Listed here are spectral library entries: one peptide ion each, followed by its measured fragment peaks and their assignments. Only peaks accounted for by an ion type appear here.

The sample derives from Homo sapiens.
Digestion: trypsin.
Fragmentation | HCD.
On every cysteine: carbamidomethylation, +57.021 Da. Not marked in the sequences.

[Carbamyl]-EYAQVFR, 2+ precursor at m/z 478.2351
101.071 9 immonium Q
102.055 55 immonium E
120.081 47 immonium F
136.076 80 immonium Y
145.061 55 a_1
173.056 100 b_1
175.119 23 y_1
200.103 9 internal AQ
207.113 13 internal YA-28
235.107 23 internal YA
322.187 30 y_2
336.119 30 b_2
363.165 9 internal YAQ
407.156 9 b_3
421.255 38 y_3
532.287 11 y_4-17
549.314 59 y_4
620.351 84 y_5
783.414 83 y_6
Assignment confidence: 99%

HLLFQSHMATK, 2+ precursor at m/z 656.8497
110.072 66 immonium H
129.104 8 y_1-18
147.114 6 y_1
223.157 66 a_2
248.161 13 y_2
251.152 100 b_2
319.199 11 y_3
346.225 25 b_3-18
364.236 16 b_3
432.233 13 b_7^2+
450.240 11 y_4
497.750 10 b_8^2+
533.269 14 b_9^2+
574.797 7 b_10-18^2+
583.804 7 b_10^2+
587.306 8 y_5
588.314 10 y_10^2+
647.845 15 p-18^2+
648.347 16 p-18^2+ iso1
674.331 13 y_6
802.392 11 y_7
949.460 37 y_8
994.504 7 b_8
1062.546 77 y_9
1065.542 6 b_9
Assignment confidence: 99%